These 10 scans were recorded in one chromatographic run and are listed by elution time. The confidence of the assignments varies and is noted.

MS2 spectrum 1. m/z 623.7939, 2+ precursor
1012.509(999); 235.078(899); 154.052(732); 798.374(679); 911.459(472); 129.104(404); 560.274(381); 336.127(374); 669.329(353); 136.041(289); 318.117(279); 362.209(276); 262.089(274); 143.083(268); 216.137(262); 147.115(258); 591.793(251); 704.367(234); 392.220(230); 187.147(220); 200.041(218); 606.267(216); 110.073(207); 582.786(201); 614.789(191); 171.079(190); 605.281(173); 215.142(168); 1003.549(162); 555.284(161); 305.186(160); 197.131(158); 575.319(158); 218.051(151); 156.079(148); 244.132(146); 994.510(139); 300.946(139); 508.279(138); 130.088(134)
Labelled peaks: y(1) (147.115) | y(3) (305.186) | y(4) (392.220) | y(5) (555.284) | y(6) (669.329) | y(7) (798.374) | y(8) (911.459) | y(9) (1012.509) | b(2) (235.078) | b(3) (336.127) | y(1)-H2O (129.104) | y(1)-NH3 (130.088) | b(2)-CH4SO (171.079) | b(3)-H2O (318.117) | precursor-CH4SO(2+) (591.793) | precursor-H2O(2+) (614.789) | int. TL-CO (187.147) | int. TL-H2O (197.131) | int. TL (215.142)
Best hit: SM[Oxidation]TLENYSSAK
Estimated confidence: 0.99
Modifications: oxidation on M2; Elemental formula: C51H83N13O21S; Cleavages seen: 8 of 10

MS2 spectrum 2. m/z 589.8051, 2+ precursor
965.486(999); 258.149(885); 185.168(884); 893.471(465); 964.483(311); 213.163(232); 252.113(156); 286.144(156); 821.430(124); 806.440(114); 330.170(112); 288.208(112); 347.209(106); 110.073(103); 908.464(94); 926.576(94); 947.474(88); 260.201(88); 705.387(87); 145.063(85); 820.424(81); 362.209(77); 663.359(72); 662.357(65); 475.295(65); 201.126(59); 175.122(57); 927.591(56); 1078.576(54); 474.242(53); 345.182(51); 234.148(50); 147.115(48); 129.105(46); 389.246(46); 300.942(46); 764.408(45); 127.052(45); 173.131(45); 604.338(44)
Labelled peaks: y(1) (147.115) | y(2) (234.148) | y(3) (362.209) | y(4) (475.295) | y(5) (604.338) | y(6) (705.387) | y(7) (806.440) | y(8) (893.471) | b(2) (286.144) | y(1)-H2O (129.105) | a(1) (145.063) | a(2) (258.149) | a(3) (345.182)
Best hit: [Carbamidomethyl]-DLSTTEIQSK
Estimated confidence: 0.65
Runners-up: D[Carbamidomethyl]LSTTEIQSK, probability 0.05
The site of the modification is ambiguous.

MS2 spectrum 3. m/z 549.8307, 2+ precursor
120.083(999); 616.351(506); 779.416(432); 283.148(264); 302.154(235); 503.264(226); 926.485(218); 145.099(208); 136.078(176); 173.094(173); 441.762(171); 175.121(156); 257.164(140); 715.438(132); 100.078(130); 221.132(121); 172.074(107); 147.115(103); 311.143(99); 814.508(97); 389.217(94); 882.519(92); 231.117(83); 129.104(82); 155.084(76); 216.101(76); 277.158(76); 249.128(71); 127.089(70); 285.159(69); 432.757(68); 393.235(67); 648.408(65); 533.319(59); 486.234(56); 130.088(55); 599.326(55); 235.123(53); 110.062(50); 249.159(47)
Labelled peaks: y(1) (147.115) | y(6) (715.438) | y(7) (814.508) | b(2) (172.074) | b(3) (285.159) | y(1)-H2O (129.104) | y(1)-NH3 (130.088) | a(3) (257.164)
Best hit: GNIVAIRPMK
Estimated confidence: 0.65

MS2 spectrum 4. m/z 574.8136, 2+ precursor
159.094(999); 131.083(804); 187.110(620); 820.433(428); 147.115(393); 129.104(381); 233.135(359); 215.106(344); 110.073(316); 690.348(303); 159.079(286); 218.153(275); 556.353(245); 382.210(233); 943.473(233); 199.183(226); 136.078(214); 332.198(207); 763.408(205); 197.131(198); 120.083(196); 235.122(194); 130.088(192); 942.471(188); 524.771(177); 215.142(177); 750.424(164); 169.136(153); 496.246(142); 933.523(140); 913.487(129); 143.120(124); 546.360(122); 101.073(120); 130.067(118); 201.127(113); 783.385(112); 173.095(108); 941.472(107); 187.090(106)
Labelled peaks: y(1) (147.115) | y(4) (496.246) | y(7) (763.408) | y(7)(2+) (382.210) | y(8) (820.433) | y(9) (933.523) | b(2) (215.106) | y(1)-H2O (129.104) | y(1)-NH3 (130.088) | a(2) (187.110) | imm(Y) (136.078)
Best hit: DVIGPGIGYEK as its M+1 isotope
Estimated confidence: 0.99
Modifications: none; Elemental formula: C52H82N12O17; Cleavages seen: 5 of 10

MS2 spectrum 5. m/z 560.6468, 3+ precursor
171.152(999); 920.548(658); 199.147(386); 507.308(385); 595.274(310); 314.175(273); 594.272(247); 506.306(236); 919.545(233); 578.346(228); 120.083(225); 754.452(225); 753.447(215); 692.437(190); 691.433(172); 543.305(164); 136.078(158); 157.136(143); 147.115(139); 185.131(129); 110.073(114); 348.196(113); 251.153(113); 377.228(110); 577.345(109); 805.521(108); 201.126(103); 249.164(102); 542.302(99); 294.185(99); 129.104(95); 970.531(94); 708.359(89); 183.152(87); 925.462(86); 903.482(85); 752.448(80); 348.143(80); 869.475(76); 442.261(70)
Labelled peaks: no ion series assigned
Best hit: unassigned

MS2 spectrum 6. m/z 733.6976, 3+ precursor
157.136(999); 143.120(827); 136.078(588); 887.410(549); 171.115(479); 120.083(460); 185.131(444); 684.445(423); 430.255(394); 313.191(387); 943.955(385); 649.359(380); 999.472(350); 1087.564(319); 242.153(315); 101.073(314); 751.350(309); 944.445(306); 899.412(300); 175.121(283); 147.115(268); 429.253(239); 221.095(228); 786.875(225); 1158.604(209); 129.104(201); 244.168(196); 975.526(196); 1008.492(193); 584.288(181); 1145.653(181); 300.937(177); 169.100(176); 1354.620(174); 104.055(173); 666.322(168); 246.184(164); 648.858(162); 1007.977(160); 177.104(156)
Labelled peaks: y(1) (175.121) | y(4) (584.288) | y(6) (899.412) | y(10) (1354.620) | y(11)(2+) (751.350) | y(12)(2+) (786.875) | y(14)(2+) (887.410) | y(15)(2+) (943.955) | y(16)(2+) (1007.977) | b(2) (185.131) | b(3) (313.191) | y(16)-NH3(2+) (999.472) | a(2) (157.136) | int. IQ (242.153) | imm(Q) (101.073) | imm(F) (120.083)
Best hit: AIQLSNAFTD[Dehydrated]KEWEFFDR
Estimated confidence: 0.40
Runners-up: AIQLSNAFT[Dehydrated]DKEWEFFDR, probability 0.30; AIQLSNAFTDKE[Dehydrated]WEFFDR, probability 0.15
The site of the modification is ambiguous.

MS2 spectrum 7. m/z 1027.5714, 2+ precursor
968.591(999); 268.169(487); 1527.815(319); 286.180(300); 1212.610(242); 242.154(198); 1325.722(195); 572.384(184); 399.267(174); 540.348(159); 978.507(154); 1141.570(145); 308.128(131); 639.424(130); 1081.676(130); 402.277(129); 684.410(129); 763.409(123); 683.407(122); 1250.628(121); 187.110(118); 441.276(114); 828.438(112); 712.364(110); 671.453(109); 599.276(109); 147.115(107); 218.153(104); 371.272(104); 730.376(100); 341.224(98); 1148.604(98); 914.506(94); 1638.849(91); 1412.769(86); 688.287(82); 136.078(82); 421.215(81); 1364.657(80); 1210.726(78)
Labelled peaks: y(1) (147.115) | y(2) (218.153) | y(4) (402.277) | y(6) (572.384) | y(7) (671.453) | y(10) (968.591) | y(11) (1081.676) | y(12) (1210.726) | y(15) (1527.815) | y(16)(2+) (828.438) | b(2) (187.110) | b(3) (286.180) | b(4) (399.267) | y(16)-NH3 (1638.849) | b(3)-H2O (268.169) | b(7)-NH3 (712.364) | a(4) (371.272) | int. LQ (242.154) | int. VLQ (341.224)
Best hit: VSVLQN[Deamidated]SDEIPAEVGLAIAK
Estimated confidence: 0.98
Modifications: deamidation on N6; Elemental formula: C90H152N22O32; Cleavages seen: 12 of 19

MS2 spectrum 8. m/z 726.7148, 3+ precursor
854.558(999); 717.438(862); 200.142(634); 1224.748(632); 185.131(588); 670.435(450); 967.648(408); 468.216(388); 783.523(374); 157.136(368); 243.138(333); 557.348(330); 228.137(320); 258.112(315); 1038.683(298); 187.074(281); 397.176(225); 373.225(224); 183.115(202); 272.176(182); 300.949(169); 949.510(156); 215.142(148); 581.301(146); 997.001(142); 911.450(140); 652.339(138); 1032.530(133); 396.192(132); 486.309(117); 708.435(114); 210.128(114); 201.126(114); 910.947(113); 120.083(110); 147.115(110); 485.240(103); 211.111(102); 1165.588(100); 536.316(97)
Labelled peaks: no ion series assigned
Best hit: no peptide assigned

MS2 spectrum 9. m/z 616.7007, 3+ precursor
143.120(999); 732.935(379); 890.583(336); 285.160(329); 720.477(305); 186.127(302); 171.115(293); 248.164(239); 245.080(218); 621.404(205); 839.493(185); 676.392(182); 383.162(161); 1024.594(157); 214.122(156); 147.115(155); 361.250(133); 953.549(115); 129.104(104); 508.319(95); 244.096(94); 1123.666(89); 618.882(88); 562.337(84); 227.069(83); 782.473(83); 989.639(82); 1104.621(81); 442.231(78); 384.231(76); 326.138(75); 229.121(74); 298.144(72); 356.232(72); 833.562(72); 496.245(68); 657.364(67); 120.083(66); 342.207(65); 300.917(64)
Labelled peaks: y(1) (147.115) | y(2) (248.164) | y(3) (361.250) | y(8) (953.549) | y(9) (1024.594) | y(10) (1123.666) | y(10)(2+) (562.337) | y(11)(2+) (618.882) | y(12)(2+) (676.392) | y(13)(2+) (732.935) | y(14)(2+) (782.473) | y(15)(2+) (839.493) | b(2) (171.115) | b(3) (285.160) | b(4) (384.231) | y(1)-H2O (129.104) | a(2) (143.120) | a(4) (356.232) | int. NV-CO (186.127) | int. NV (214.122) | int. LD (229.121) | int. LDI (342.207)
Best hit: GINVLDIVAHDNLIITK
Estimated confidence: 0.99
Modifications: none; Elemental formula: C83H142N22O25; Cleavages seen: 11 of 16

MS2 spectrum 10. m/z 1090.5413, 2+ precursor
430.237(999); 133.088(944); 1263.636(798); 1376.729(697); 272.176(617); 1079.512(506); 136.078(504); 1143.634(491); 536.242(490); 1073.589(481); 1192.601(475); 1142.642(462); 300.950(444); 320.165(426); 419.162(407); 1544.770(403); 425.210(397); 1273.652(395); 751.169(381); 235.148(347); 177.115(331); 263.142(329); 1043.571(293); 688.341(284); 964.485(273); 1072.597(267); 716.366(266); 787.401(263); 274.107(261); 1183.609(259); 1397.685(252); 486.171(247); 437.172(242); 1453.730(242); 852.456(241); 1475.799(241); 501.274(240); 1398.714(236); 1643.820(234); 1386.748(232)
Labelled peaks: y(3) (425.210) | y(8) (852.456) | y(11) (1183.609) | y(14) (1544.770) | b(3) (274.107) | b(4) (437.172) | b(5) (536.242) | b(4)-H2O (419.162) | imm(Y) (136.078)
Best hit: DASYVVFDVETTGLSAVYDK as its M+1 isotope
Estimated confidence: 0.90
Modifications: none; Elemental formula: C98H147N21O35; Cleavages seen: 7 of 19

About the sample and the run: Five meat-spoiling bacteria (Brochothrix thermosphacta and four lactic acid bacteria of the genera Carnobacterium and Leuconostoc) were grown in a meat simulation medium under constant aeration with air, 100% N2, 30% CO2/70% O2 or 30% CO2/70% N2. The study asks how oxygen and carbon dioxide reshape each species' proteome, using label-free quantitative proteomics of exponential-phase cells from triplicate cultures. The sample: material: bacterial cells; medium: meat simulation medium; time: exponential growth phase. The digestion used trypsin. Data were collected with HCD fragmentation on Q Exactive HF-X.